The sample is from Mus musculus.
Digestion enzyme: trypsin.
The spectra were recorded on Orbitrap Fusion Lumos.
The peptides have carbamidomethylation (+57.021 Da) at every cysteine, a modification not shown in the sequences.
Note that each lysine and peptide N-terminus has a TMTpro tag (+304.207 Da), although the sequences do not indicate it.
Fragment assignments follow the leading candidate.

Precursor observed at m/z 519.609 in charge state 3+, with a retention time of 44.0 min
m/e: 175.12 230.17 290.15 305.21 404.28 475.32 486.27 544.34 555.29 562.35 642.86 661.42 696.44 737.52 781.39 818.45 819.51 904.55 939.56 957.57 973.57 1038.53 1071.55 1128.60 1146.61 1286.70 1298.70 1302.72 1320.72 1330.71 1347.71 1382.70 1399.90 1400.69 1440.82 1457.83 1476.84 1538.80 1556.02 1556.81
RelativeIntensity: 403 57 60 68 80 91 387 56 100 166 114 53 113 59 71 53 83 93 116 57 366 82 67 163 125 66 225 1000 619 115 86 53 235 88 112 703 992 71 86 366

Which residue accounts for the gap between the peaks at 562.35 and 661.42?
gap=99.07; residue=valine (V); residue mass=99.07

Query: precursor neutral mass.
1555.805 Da, obtained as 3 × (m/z − 1.00728).

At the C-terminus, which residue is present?
It is arginine (R).

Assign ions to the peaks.
y1 +R at 175.12, y2 +D at 290.15, y4 +PV at 486.27, b1 +V at 404.28, b2 +A at 475.32, b3 +S at 562.35, b4 +V at 661.42, b6 +SR at 904.55, b7 +S(+79.97) at 1071.55, b10 +PVD at 1382.70, y5-H3PO4 at 555.29, b3-H2O at 544.34, b7-H3PO4 at 973.57, b10-H3PO4++ at 642.86, parent at 1556.81, cleaved tag at 305.21

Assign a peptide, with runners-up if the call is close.
VASVSRS(+79.97)PVDR, 98%

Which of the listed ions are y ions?
y1, y2 and y4.

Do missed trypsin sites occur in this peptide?
No cut occurred after R6, so the count is 1.

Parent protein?
Centromere protein C (Cenpc, P49452), residues 152 to 162 (not unique: other genes encoding it, 1).